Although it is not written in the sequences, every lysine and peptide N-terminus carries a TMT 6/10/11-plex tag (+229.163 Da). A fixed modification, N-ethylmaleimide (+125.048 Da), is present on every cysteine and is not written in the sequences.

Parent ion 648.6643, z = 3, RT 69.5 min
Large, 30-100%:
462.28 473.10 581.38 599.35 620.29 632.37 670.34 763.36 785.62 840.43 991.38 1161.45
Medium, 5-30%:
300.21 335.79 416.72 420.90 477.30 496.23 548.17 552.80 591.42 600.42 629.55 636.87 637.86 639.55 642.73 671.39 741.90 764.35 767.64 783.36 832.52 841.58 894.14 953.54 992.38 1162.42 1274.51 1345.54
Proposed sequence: EMAAMCLGLAHSLSR (almost certain)
Mods: only the fixed ones; Formula: C79[13C]4H139N22[15N]O24S3; Theoretical neutral mass: 1942.9630 Da; Bonds covered: 9 of 14; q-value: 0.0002; Protein match: Nucleolar protein 58 (Nop58, Q6DFW4); Observed mass: 1942.971 Da; Order not fixed by the main ion series: E1-A4, L13-R15
Fragment matches: 599.35 = y5; 840.43 = y8; 763.36 = b5; 670.34 = y6; 581.38 = b8^2; 1161.45 = b8; 991.38 = b6; 632.37 = b4; 462.28 = y4; 785.62 = b12^2; 841.58 = y8 iso1; 642.73 = parent-H2O^3; 496.23 = b6^2; 420.90 = y8^2; 953.54 = y9; 591.42 = y10^2; 600.42 = y5 iso1; 783.36 = y7; 741.90 = b11^2; 1345.54 = b10; 552.80 = b7^2; 671.39 = y6 iso1; 300.21 = y5^2; 764.35 = b5 iso1; 1162.42 = b8 iso1; 477.30 = y9^2; 992.38 = b6 iso1; 335.79 = y6^2; 1274.51 = b9

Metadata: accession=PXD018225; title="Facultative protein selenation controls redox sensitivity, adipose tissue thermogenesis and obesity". The sample was obtained from Mus musculus. The digest was prepared with trypsin. Which instrument and fragmentation? LTQ Orbitrap Velos and CID. MS2 resolution: low (0.5 m/z tolerance).